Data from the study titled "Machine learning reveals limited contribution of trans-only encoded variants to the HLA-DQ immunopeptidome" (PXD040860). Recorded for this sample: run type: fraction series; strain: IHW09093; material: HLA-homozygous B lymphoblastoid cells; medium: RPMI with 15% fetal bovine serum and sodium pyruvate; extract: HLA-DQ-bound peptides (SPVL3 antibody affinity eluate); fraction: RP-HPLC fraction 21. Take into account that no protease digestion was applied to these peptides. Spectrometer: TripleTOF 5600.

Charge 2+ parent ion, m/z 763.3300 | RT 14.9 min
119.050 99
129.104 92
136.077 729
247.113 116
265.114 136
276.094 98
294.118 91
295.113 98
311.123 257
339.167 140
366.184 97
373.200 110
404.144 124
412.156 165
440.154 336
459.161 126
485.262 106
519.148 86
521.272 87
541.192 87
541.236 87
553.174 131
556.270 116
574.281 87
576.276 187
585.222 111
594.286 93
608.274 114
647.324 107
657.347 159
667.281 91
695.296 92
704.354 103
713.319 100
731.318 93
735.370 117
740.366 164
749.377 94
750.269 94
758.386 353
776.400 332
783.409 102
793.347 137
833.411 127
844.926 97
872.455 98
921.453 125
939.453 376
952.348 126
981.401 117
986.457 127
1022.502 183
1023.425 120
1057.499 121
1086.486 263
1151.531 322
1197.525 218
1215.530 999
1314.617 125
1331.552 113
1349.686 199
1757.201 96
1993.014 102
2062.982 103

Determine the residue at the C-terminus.
Residue: glutamate (E).

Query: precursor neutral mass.
Taking the proton mass 1.00728 off the m/z and then multiplying by 2 gives 1524.645 Da.

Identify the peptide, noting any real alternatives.
KSWTATTYM(+15.99)EYE
Confidence: 0.99

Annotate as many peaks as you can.
136.077 (imm(Y)); 265.114 (internal-TY); 311.123 (y2); 412.156 (internal-TYM(+15.99)); 440.154 (y3); 485.262 (b4-H2O); 541.192 (internal-TYM(+15.99)E); 556.270 (b5-H2O); 574.281 (b5); 608.274 (b10++); 657.347 (b6-H2O); 731.318 (precursor-CH4SO++); 750.269 (y5); 758.386 (b7-H2O); 776.400 (b7); 921.453 (b8-H2O); 939.453 (b8); 952.348 (y7); 1022.502 (b9-CH4SO); 1023.425 (y8); 1086.486 (b9); 1151.531 (b10-CH4SO); 1197.525 (b10-H2O); 1215.530 (b10)

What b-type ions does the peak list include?
b5, b7, b8, b9 and b10.

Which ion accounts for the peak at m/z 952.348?
mz=952.348; ion=y7; description=the last 7 residues (TTYMEYE), charge 1+